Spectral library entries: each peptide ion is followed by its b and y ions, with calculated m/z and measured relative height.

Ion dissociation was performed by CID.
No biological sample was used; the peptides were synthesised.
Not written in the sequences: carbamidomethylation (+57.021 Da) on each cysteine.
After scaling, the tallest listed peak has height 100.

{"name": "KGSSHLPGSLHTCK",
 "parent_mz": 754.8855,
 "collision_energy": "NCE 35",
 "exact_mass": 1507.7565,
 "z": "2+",
 "Mz": [307.143,408.191,482.764,497.247,545.250,551.294,575.295,601.817,610.331,618.811,658.334,662.327,681.833,690.838,707.383,745.366,802.388,851.437,899.440,964.521,1012.524,1101.580,1149.583,1202.628,1380.669],
 "RelativeIntensity": [5.0,8.0,1.0,8.0,9.0,2.0,7.0,3.0,64.0,1.0,5.0,3.0,19.0,45.0,3.0,75.0,3.0,3.0,100.0,10.0,12.0,14.0,3.0,8.0,2.0],
 "ion": ["y2","y3","b10++","b5","y4","b11++","y10++","b12++","b6","y11++","y5","y12++","b13++","y13++","b7","y6","y7","b9","y8","b10","y9","b11","y10","b12","y13"]}

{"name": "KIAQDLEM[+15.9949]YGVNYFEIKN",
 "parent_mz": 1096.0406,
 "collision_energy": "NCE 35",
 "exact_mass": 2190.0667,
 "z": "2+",
 "Mz": [374.240,441.282,503.282,554.771,556.309,632.816,650.351,669.393,771.369,798.436,813.414,844.903,909.424,927.457,945.471,965.966,975.451,1026.526,1030.014,1083.547,1108.534,1165.556,1246.610,1264.624,1378.667,1393.646,1522.688,1541.730,1635.772,1688.799,1750.799,1817.841,1930.926,1949.895],
 "RelativeIntensity": [23.5,11.8,23.5,5.9,47.1,17.7,35.3,29.4,35.3,58.8,47.1,23.5,64.7,82.4,47.1,64.7,11.8,17.7,52.9,47.1,41.2,17.7,47.1,100.0,52.9,47.1,29.4,47.1,41.2,41.2,11.8,58.8,52.9,5.9],
 "ion": ["y3","b4","y4","b9++","b5","b11++","y5","b6","b13++","b7","y6","b14++","b15++","y7","b8","b16++","y16++","y8","b17++","y9","b9","b10","y10","b11","b12","y11","y12","b13","y13","b14","y14","b15","b16","y16"]}

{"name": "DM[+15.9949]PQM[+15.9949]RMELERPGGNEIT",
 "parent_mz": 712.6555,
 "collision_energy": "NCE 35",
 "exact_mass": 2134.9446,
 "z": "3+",
 "Mz": [263.070,422.220,461.683,486.741,526.204,543.283,582.746,590.278,607.804,635.216,647.267,687.331,725.318,751.375,791.317,824.893,843.432,888.922,922.358,937.448,972.474,1051.401,1085.559,1164.485,1293.527],
 "RelativeIntensity": [5.0,49.0,1.0,2.0,10.0,1.0,14.0,1.0,1.0,2.0,100.0,2.0,1.0,2.0,1.0,5.0,89.0,2.0,2.0,97.0,8.0,3.0,3.0,3.0,19.0],
 "ion": ["b2","y8++","b7++","y9++","b8++","y10++","b9++","y6","y11++","b5","b10++","y7","b11++","y13++","b6","y14++","y8","y15++","b7","y16++","y9","b8","y10","b9","b10"]}

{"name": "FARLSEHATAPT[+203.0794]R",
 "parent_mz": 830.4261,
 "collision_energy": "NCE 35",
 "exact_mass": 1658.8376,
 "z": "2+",
 "Mz": [375.214,410.214,421.219,488.298,507.262,542.780,543.265,575.330,591.307,643.323,647.336,704.373,721.373,743.370,748.384,756.892,819.421,841.432,912.469,956.480,1013.516,1084.553,1085.522,1172.554,1285.638,1441.739,1485.733],
 "RelativeIntensity": [17.0,1.0,3.0,2.0,5.0,6.0,5.0,6.0,6.0,5.0,2.0,100.0,25.0,5.0,14.0,14.0,11.0,12.0,11.0,100.0,8.0,35.0,26.0,13.0,33.0,5.0,9.0],
 "ion": ["b3","y6++","b7++","b4","b9++","b10++","y8++","b5","b11++","y10++","y4","b6","y11++","b12++","y5","y12++","y6","b7","b8","y7","b9","b10","y8","y9","y10","y11","b12"]}

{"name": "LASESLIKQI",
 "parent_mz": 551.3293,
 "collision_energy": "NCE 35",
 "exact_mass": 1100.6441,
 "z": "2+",
 "Mz": [185.128,260.160,272.160,388.255,401.203,459.269,485.782,488.235,494.787,501.340,601.319,614.424,701.456,714.403,830.498,842.498,917.530,970.557,988.567],
 "RelativeIntensity": [7.0,23.0,2.0,46.0,8.0,6.0,100.0,4.0,8.0,21.0,16.0,5.0,13.0,39.0,3.0,47.0,18.0,33.0,3.0],
 "ion": ["b2","y2","b3","y3","b4","y8++","b9++","b5","y9++","y4","b6","y5","y6","b7","y7","b8","y8","b9","y9"]}

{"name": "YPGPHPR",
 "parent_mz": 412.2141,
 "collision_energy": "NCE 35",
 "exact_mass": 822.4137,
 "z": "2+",
 "Mz": [175.119,253.645,261.123,272.172,282.156,318.145,330.682,506.283,552.257,563.305,660.358],
 "RelativeIntensity": [3.0,5.0,12.0,18.0,66.0,5.0,100.0,14.0,8.0,44.0,6.0],
 "ion": ["y1","y4++","b2","y2","y5++","b3","y6++","y4","b5","y5","y6"]}

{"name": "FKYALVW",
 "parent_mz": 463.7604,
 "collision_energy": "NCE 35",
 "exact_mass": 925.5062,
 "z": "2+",
 "Mz": [205.097,276.171,304.166,361.715,417.250,439.234,510.271,623.355,651.350,722.424,779.445],
 "RelativeIntensity": [48.0,11.0,16.0,2.0,4.0,1.0,7.0,16.0,12.0,100.0,1.0],
 "ion": ["y1","b2","y2","b6++","y3","b3","b4","b5","y5","b6","y6"]}

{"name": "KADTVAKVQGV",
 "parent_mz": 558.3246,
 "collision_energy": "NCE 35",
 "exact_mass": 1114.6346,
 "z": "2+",
 "Mz": [175.108,200.139,301.187,303.166,315.166,402.235,407.245,416.214,471.274,494.277,499.785,515.282,530.330,586.320,601.367,700.435,714.414,801.483,813.483,916.510,941.541,987.547,998.563],
 "RelativeIntensity": [2.4,11.8,2.4,14.1,44.7,11.8,5.9,9.4,42.4,7.1,36.5,48.2,49.4,55.3,100.0,38.8,38.8,81.2,60.0,68.2,7.1,71.8,2.4],
 "ion": ["y2","b2","y6++","y3","b3","y4","b8++","b4","b9++","y10++","b10++","b5","y5","b6","y6","y7","b7","y8","b8","y9","b9","y10","b10"]}

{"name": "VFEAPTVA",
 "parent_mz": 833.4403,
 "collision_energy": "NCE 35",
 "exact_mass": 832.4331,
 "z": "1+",
 "Mz": [387.224,447.224,458.261,544.277,587.304,645.324,744.393],
 "RelativeIntensity": [29.0,5.0,6.0,3.0,2.0,5.0,100.0],
 "ion": ["y4","b4","y5","b5","y6","b6","b7"]}

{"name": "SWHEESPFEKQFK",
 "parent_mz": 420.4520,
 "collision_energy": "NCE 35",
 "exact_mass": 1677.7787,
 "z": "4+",
 "Mz": [147.113,227.131,274.119,275.671,308.504,335.135,337.515,340.192,378.651,411.178,413.727,462.253,469.230,500.712,505.769,531.256,550.335,565.233,570.290,629.280,634.812,669.263,679.377,693.310,703.341,756.295],
 "RelativeIntensity": [1.0,2.0,3.0,2.0,5.0,3.0,2.0,1.0,3.0,9.0,12.0,26.0,30.0,2.0,18.0,100.0,2.0,1.0,3.0,1.0,8.0,1.0,1.0,2.0,1.0,1.0],
 "ion": ["y1","y5+++","b2","y4++","y7+++","b5++","y8+++","y5++","b6++","b3","y6++","y7++","y11+++","b8++","y8++","y12+++","y4","b9++","y9++","b10++","y10++","b5","y5","b11++","y11++","b6"]}